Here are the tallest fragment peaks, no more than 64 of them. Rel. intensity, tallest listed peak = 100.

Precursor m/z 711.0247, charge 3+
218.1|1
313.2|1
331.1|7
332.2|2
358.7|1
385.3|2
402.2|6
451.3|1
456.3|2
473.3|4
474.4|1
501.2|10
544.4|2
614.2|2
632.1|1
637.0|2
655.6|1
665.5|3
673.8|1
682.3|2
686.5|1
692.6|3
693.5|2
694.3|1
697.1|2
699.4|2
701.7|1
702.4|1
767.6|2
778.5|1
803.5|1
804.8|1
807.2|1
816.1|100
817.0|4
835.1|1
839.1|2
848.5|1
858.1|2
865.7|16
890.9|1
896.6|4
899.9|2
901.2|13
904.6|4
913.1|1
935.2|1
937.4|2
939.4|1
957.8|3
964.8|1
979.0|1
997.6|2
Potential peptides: {"C[Carbamidomethyl]GLAVPPC[Carbamidomethyl]FGAVVAHTVGYR": 0.90}
PTMs: carbamidomethylation on C1 and carbamidomethylation on C8 | Formula: C95H147N27O25S2 | Calculated mass: 2130.0503 Da | Intensity explained: 67% | Bond coverage: 4 of 19 | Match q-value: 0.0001 | Source protein: 3,2-trans-enoyl-CoA isomerase, mitochondrial, putative (Tb03.5L5.870, Q580R2) | Neutral mass: 2130.052 Da | Residues whose order the peaks leave open: C1-G2, P6-R20
Fragment matches: 331.1 [b3], 402.2 [b4], 473.3 [a5], 501.2 [b5], 816.1 [y15++], 865.7 [y16++], 901.2 [y17++], 957.8 [y18++]

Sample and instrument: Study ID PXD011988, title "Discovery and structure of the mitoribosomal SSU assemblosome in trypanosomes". The biological source of the sample is Trypanosoma brucei brucei TREU927. Experimental condition: strain: TREU927; material: affinity-purified mitoribosomal small subunit assembly intermediate. Proteins were proteolysed with trypsin. Mass spectrometer: LTQ Orbitrap Elite. Fragment tolerance: 0.5 m/z.